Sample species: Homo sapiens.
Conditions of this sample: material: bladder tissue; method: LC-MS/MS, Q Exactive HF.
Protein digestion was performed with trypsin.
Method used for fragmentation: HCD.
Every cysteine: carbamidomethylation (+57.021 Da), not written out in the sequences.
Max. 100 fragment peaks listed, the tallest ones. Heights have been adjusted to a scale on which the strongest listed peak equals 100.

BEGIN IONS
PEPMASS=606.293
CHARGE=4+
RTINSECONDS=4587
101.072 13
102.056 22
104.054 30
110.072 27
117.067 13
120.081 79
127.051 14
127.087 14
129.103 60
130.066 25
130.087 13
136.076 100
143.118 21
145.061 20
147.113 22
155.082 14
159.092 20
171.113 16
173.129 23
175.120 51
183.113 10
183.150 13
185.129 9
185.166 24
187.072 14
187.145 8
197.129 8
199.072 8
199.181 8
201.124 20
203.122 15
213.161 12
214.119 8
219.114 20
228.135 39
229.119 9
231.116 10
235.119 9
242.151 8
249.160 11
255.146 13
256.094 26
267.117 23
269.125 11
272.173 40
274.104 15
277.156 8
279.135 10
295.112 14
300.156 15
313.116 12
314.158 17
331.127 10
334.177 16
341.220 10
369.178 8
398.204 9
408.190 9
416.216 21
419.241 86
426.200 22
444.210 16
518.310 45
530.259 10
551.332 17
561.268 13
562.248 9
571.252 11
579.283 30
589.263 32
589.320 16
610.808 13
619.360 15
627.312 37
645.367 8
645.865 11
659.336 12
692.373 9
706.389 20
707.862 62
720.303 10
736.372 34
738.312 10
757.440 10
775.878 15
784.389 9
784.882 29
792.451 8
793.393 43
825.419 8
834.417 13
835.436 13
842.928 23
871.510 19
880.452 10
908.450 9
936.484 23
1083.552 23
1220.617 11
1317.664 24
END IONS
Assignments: y1 at 175.120, y2 at 272.173, y3 at 419.241, y4 at 518.310, y5 at 619.360, y6 at 706.389, y7 at 835.436, y8 at 936.484, y9 at 1083.552, y10 at 1220.617, y10++ at 610.808, y11 at 1317.664, y11++ at 659.336, y12++ at 707.862, y13++ at 736.372, y14++ at 793.393, y15++ at 842.928, y16++ at 908.450, b2 at 145.061, b3 at 274.104, b4 at 331.127, b5 at 444.210, b7 at 738.312, y2-NH3 at 255.146, y14-H2O++ at 784.389, y14-NH3++ at 784.882, y15-NH3++ at 834.417, b2-H2O at 127.051, b3-H2O at 256.094, b4-H2O at 313.116, b5-H2O at 426.200, b6-H2O at 589.263, b7-H2O at 720.303, a2 at 117.067, a5 at 416.216, internal GP-CO at 127.087, internal GL-CO at 143.118, internal GP at 155.082, internal GL at 171.113, internal TV-CO at 173.129, internal TV-H2O at 183.113, internal EG at 187.072, internal TV at 201.124, internal MV-CO at 203.122, internal VN at 214.119, internal MV at 231.116, internal PH at 235.119, internal LY-CO at 249.160, internal YM-CO at 267.117, internal NGP at 269.125, internal LY at 277.156, internal YM at 295.112, internal EGL at 300.156, internal GLY at 334.177, immonium E at 102.056, immonium M at 104.054, immonium H at 110.072, immonium F at 120.081, immonium Y at 136.076
Assignment: GSEGLYMVNGPPHFTESTVFPR (confident)
Modified residues: none
From protein: Eukaryotic translation initiation factor 2A (EIF2A, Q9BY44)
Residues: 12-33
Taxon: Homo sapiens
Residues the ladder does not order: G1-S2